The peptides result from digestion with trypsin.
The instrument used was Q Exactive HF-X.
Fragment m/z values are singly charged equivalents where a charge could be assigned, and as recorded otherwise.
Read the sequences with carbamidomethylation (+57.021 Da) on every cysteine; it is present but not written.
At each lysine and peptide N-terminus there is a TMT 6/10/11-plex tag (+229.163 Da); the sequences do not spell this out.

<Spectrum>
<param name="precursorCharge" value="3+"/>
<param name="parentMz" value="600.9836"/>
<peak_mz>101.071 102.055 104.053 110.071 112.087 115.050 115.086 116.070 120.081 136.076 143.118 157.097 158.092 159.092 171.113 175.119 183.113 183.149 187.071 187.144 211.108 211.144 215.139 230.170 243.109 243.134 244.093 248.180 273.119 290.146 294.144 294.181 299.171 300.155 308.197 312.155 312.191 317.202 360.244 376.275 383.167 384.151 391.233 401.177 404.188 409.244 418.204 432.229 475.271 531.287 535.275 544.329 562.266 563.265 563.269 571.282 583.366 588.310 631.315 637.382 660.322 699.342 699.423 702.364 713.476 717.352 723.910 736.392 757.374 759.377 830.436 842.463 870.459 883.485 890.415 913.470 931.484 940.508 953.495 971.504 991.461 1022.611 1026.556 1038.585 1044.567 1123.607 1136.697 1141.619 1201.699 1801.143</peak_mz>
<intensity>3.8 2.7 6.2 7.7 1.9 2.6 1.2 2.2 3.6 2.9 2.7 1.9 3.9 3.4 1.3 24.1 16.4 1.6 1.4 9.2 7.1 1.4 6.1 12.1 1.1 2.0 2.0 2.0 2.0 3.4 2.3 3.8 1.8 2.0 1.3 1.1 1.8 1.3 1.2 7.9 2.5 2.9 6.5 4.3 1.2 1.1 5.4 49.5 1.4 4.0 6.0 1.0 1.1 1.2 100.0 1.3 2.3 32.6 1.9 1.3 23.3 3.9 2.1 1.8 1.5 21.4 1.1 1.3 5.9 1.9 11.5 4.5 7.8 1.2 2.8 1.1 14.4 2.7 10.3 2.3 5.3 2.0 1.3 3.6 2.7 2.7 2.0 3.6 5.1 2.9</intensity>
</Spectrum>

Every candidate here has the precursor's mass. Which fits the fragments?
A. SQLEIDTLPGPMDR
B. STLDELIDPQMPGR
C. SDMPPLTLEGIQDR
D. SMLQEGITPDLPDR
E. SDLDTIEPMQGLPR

C

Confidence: near certain, 99%
Marked peaks: 101.071 -> Imm-Q | 102.055 -> Imm-E | 104.053 -> Imm-M | 112.087 -> Imm-R-17 | 143.118 -> int GI-28 | 158.092 -> y1-17 | 171.113 -> int GI | 175.119 -> y1 | 183.149 -> int PL-28 | 187.071 -> int EG | 187.144 -> int LT-28 | 211.144 -> int PL | 215.139 -> int LT | 230.170 -> intact tag | 243.134 -> int LE | 244.093 -> int QD | 273.119 -> y2-17 | 290.146 -> y2 | 294.181 -> int PLT-18 | 299.171 -> int GIQ | 300.155 -> int LEG | 308.197 -> int PPL | 312.191 -> int PLT | 317.202 -> b1 | 401.177 -> y3-17 | 409.244 -> int PPLT | 418.204 -> y3 | 432.229 -> b2 | 531.287 -> y4 | 535.275 -> a3 | 563.269 -> b3 | 571.282 -> y5-17 | 588.310 -> y5 | 660.322 -> b4 | 699.342 -> y6-18 | 717.352 -> y6 | 757.374 -> b5 | 830.436 -> y7 | 842.463 -> a6 | 870.459 -> b6 | 913.470 -> y8-18 | 931.484 -> y8 | 953.495 -> b7-18 | 971.504 -> b7 | 1026.556 -> y9-18 | 1044.567 -> y9 | 1123.607 -> y10-18 | 1141.619 -> y10